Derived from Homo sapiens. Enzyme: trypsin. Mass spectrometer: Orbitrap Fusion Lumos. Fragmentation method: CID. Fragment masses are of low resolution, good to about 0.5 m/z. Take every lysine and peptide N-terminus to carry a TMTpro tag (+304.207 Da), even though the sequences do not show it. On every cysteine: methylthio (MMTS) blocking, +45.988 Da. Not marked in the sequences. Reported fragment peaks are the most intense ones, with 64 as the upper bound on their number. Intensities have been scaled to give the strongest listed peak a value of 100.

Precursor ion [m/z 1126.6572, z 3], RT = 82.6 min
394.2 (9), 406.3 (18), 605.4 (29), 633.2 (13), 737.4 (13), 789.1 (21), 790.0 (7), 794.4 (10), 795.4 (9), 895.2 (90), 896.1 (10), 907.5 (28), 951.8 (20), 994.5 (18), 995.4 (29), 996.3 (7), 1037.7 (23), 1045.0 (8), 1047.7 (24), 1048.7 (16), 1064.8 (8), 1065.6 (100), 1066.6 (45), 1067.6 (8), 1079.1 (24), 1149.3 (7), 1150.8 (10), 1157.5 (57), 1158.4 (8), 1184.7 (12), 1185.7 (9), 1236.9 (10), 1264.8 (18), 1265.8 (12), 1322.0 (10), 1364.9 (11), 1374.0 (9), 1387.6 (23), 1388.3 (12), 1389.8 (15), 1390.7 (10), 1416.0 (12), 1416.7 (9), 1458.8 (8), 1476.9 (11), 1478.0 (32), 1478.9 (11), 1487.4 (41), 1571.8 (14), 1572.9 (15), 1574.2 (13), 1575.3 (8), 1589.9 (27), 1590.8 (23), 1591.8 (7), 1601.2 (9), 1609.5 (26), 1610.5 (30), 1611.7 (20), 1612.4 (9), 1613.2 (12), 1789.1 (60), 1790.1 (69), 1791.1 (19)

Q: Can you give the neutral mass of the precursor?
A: The calculation (m/z − 1.00728) × 3 returns 3376.950 Da.

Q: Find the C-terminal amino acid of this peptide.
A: K (lysine).

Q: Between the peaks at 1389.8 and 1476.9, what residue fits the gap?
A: It works out to 87.1, which fits serine (S) (residue mass 87.0).

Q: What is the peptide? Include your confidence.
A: TPSFGISAPQVSIPDVNVNLKGPK
Chance of being right: 99%

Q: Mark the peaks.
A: 605.4 y3, 1037.7 y4, 1150.8 y5, 1264.8 y6, 1478.0 y8, 789.1 y9(2+), 1789.1 y11, 895.2 y11(2+), 951.8 y12(2+), 995.4 y13(2+), 1045.0 y14(2+), 1157.5 y16(2+), 406.3 b1, 737.4 b4, 794.4 b5, 907.5 b6, 994.5 b7, 1065.6 b8, 1389.8 b11, 1476.9 b12, 1589.9 b13, 1387.6 b21(2+), 1416.0 b22(2+), 1458.8 b12-18, 1572.9 b13-17, 1066.6 b8 isotope, 1265.8 y6 isotope, 1390.7 b11 isotope, 1478.9 y8 isotope, 1590.8 b13 isotope, 1790.1 y11 isotope

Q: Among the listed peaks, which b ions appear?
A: b1, b4, b5, b6, b7, b8, b11, b12, b13, b21 and b22.